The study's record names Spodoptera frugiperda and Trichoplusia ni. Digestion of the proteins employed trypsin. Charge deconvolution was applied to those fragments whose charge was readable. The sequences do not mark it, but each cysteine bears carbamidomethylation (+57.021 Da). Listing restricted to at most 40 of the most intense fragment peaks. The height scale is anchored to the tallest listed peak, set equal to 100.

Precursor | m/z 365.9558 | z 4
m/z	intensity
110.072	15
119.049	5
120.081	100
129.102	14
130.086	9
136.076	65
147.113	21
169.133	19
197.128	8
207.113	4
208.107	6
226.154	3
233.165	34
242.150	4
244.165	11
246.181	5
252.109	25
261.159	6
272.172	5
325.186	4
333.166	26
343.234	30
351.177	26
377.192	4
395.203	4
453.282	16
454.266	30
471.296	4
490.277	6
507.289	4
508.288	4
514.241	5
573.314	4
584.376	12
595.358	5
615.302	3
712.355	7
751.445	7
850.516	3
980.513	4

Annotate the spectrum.
110.072,Imm-H
129.102,y(1)-H2O+
130.086,y(1)-NH3+
136.076,Imm-Y
147.113,y(1)+
226.154,y(2)-H2O+
244.165,y(2)+
252.109,b(2)+
333.166,b(3)-H2O+
351.177,b(3)+
395.203,int GVHT
490.277,int PVGVH
514.241,b(4)+
595.358,y(5)+
751.445,y(7)+
850.516,y(8)+

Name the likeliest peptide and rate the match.
* HNVYPVGVHTLPK (0.99)

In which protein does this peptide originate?
Adenosylhomocysteinase (LOC118273496, A0A2H1VCY7, Spodoptera frugiperda), residues 374 to 386.